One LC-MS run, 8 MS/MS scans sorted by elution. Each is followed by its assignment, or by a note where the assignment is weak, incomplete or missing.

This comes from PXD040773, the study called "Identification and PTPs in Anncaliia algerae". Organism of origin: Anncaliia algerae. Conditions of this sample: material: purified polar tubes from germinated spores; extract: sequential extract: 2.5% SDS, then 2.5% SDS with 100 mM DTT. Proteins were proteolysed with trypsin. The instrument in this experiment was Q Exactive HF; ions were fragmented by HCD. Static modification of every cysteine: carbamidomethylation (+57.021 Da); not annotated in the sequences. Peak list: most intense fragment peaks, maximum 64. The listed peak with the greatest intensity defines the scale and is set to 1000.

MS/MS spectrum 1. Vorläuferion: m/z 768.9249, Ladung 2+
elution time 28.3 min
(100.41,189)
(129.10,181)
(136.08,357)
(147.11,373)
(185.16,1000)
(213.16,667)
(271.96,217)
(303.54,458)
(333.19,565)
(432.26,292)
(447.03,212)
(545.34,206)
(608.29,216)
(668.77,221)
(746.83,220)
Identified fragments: 129.10 -> y1-H2O; 136.08 -> Y immonium; 147.11 -> y1; 185.16 -> a2; 213.16 -> b2; 333.19 -> y2; 432.26 -> y3; 545.34 -> y4
Peptide candidates:
1) IVTSTNNYVIVWK	90%
Molecular formula: C72H113N17O20; Precursor error: +0.3 ppm

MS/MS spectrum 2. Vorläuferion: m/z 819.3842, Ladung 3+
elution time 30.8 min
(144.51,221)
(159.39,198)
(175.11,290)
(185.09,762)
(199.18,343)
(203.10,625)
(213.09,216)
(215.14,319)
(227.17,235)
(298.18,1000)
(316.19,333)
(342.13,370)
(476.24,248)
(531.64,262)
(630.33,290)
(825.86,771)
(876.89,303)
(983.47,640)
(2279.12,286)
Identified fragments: 175.11 -> a2; 185.09 -> b2-H2O; 199.18 -> internal LL-CO; 203.10 -> b2; 213.09 -> internal PD; 215.14 -> internal TL; 227.17 -> internal LL; 298.18 -> b3-H2O; 316.19 -> b3; 342.13 -> internal PDE; 630.33 -> y5; 825.86 -> y13++; 983.47 -> y8
Peptide candidates:
1) TTLLEFTPDEYYSHENNINR	90%
Molecular formula: C108H158N28O38; Precursor error: +0.6 ppm

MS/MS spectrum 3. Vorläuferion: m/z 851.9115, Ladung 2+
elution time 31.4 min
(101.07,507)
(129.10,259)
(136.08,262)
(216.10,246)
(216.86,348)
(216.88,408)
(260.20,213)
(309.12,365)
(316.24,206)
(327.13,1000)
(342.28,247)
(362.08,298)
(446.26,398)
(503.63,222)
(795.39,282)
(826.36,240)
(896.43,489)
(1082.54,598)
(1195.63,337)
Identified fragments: 101.07 -> Q immonium; 129.10 -> y1-H2O; 136.08 -> Y immonium; 216.10 -> internal SQ; 260.20 -> y2; 327.13 -> b3-H2O; 446.26 -> y4; 795.39 -> y7; 896.43 -> y8; 1082.54 -> y10; 1195.63 -> y11
Peptide candidates:
1) ESQYLSVTSFDGEIK	90%
Molecular formula: C75H115N17O28; Precursor error: -0.8 ppm

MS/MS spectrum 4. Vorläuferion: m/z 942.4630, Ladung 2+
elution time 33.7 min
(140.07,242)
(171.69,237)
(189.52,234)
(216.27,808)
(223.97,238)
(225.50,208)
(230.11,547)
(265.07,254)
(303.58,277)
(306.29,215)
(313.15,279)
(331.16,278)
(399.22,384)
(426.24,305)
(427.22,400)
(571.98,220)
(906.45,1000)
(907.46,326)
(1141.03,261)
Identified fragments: 230.11 -> b2; 313.15 -> b3-H2O; 331.16 -> b3; 426.24 -> b4-H2O; 427.22 -> b4-NH3; 906.45 -> y7
Peptide candidates:
1) QTTLLEYEPIFCQNK	60%
2) something unlisted	40%

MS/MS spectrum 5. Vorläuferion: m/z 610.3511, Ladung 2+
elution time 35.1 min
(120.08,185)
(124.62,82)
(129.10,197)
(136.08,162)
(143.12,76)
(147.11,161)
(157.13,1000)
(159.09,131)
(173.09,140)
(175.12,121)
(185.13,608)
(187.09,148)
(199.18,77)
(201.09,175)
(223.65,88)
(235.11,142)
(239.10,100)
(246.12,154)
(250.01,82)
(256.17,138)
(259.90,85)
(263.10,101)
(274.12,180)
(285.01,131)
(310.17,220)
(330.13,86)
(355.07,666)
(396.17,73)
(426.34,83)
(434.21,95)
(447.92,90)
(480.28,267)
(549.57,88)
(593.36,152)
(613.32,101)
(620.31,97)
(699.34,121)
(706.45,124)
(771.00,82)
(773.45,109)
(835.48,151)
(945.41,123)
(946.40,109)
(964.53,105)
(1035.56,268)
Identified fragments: 129.10 -> y1-H2O; 136.08 -> Y immonium; 147.11 -> y1; 157.13 -> a2; 173.09 -> internal AE-CO; 185.13 -> b2; 201.09 -> internal AE; 256.17 -> b3; 310.17 -> y2; 330.13 -> internal AEE; 480.28 -> y4; 593.36 -> y5; 706.45 -> y6; 835.48 -> y7; 964.53 -> y8; 1035.56 -> y9
Peptide candidates:
1) ALAEEILGIYK	99%
Molecular formula: C57H94N12O17; Precursor error: +1.4 ppm

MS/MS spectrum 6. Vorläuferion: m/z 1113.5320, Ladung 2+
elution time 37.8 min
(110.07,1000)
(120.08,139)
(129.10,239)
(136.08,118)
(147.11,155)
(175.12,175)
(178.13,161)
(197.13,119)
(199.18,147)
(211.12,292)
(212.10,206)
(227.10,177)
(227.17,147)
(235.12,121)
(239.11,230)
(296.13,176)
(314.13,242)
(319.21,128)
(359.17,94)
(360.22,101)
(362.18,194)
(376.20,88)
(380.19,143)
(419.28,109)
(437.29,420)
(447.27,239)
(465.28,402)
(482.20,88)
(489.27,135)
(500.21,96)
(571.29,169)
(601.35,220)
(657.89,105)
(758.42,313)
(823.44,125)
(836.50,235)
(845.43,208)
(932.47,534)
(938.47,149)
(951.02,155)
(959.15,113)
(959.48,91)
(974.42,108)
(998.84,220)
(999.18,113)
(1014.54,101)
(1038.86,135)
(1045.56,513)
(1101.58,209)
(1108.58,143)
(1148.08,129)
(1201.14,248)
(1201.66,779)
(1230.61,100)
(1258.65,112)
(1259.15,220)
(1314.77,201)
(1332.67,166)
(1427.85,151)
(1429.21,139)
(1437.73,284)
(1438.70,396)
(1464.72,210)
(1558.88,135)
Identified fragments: 120.08 -> F immonium; 129.10 -> y1-H2O; 136.08 -> Y immonium; 147.11 -> y1; 197.13 -> b2; 360.22 -> y4; 489.27 -> y5; 1014.54 -> y10; 1101.58 -> y11; 1230.61 -> y12; 1464.72 -> y14
Peptide candidates:
1) VPESWYSFESPDTVIEAAAK	90%
Molecular formula: C102H148N22O34; Precursor error: -1.5 ppm

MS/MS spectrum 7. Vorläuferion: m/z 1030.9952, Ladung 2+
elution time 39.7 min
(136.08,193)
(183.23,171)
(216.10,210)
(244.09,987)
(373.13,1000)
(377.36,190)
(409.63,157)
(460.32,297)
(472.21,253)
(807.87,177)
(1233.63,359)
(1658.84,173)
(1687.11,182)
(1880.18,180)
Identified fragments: 136.08 -> Y immonium; 216.10 -> a2; 244.09 -> b2; 373.13 -> b3; 460.32 -> y4; 472.21 -> b4; 1233.63 -> y10
Peptide candidates:
1) NEEVENISSCIYYSLLK	90%
Molecular formula: C90H141N21O32S; Precursor error: -0.7 ppm

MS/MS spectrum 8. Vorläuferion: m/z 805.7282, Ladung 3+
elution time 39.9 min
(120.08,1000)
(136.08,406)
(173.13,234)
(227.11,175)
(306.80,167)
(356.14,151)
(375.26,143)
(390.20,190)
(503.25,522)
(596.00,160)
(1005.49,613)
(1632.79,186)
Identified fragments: 120.08 -> F immonium; 136.08 -> Y immonium; 356.14 -> internal PEE; 390.20 -> y3; 503.25 -> y8++; 1005.49 -> y8
Peptide candidates:
1) GATALSNLTVYDGFPEEFINEK	60%
2) something unlisted	40%